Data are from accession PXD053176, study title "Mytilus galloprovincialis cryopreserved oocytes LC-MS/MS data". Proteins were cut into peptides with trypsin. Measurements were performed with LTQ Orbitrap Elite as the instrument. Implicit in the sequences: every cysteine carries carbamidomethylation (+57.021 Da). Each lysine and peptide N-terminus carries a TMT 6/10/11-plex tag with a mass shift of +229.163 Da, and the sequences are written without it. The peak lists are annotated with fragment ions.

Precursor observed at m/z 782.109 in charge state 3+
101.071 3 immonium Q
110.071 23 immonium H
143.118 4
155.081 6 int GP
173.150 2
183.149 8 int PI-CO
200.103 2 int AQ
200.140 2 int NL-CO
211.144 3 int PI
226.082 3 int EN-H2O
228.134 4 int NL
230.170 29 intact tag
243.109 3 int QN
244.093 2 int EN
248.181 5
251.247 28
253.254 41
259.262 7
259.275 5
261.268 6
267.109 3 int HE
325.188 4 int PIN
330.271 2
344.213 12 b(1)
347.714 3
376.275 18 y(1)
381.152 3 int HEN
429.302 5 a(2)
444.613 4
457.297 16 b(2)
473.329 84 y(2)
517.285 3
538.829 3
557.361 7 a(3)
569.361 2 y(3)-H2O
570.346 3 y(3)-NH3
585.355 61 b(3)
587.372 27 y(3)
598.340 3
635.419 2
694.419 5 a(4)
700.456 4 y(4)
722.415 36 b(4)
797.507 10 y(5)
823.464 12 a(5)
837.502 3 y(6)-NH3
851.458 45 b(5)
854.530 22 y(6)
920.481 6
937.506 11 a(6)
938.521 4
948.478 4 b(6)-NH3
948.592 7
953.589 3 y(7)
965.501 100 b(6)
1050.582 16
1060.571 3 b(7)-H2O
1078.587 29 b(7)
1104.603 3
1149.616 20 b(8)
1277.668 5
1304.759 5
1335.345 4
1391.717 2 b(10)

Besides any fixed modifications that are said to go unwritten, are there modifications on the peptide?
No.

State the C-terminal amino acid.
K, lysine.

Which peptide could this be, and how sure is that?
NIQHENLAQNVGPINPK
ID confidence: confident

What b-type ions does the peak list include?
b1, b2, b3, b4, b5, b6, b7, b8 and b10.